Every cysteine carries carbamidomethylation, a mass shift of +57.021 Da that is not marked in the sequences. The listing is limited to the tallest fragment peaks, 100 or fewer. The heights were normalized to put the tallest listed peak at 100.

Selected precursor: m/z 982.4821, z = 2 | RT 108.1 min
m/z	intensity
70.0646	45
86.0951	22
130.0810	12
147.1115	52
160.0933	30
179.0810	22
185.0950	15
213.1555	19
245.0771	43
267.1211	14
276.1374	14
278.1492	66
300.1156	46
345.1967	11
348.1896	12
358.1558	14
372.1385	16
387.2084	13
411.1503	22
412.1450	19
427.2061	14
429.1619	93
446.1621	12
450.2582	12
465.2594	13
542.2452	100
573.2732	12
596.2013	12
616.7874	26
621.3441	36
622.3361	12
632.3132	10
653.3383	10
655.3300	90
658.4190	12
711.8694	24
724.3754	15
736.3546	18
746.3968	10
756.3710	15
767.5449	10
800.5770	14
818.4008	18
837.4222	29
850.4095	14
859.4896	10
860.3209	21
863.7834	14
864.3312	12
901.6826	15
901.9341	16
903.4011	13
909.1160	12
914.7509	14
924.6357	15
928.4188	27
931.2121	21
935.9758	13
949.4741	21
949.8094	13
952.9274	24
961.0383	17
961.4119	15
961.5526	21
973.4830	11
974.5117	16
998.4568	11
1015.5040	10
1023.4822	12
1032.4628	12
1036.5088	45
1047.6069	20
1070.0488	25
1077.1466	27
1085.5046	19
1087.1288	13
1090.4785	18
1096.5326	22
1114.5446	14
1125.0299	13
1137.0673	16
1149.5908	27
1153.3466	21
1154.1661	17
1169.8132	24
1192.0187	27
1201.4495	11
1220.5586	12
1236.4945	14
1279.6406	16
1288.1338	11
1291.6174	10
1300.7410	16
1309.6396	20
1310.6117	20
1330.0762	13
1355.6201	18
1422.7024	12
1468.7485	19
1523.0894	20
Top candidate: [+27.9949]-GVDELLCISVNDPFVMK (prob. 0.90)
Mods: formylation on the N-terminus; Molecular formula: C86H138N20O28S2; Monoisotopic mass: 1962.9431 Da; Error: +3.3 ppm; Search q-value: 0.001; From protein: Glutaredoxin-dependent peroxiredoxin (L484_001936, W9SEV0); Precursor neutral mass: 1962.950 Da; Order not fixed by the main ion series: G1-V2, N11-D12, P13-V15
Peak annotations:
Imm-P 70.0646
Imm-L/I 86.0951
y1 147.1115
b2 185.0950
y2 278.1492
b3 300.1156
internal-LLC 387.2084
b4-H2O 411.1503
b4 429.1619
b5 542.2452
y5 621.3441
b6 655.3300
y12^2 711.8694
y7 850.4095
y8 949.4741
precursor-H2O^2 973.4830
y9 1036.5088
b10-H2O 1096.5326
b10 1114.5446
y10 1149.5908
y11-H2O 1291.6174
y11 1309.6396
y12 1422.7024

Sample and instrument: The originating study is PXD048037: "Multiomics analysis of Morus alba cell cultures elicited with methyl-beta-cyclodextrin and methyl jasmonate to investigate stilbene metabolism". The sample was sourced from Morus alba. Conditions of this sample: material: suspension culture cells; extract: total protein, phenol extraction, tryptic digest; time: 72 h. Digest: trypsin. Precursors were fragmented using CID; instrument: 6550 iFunnel Q-TOF LC/MS.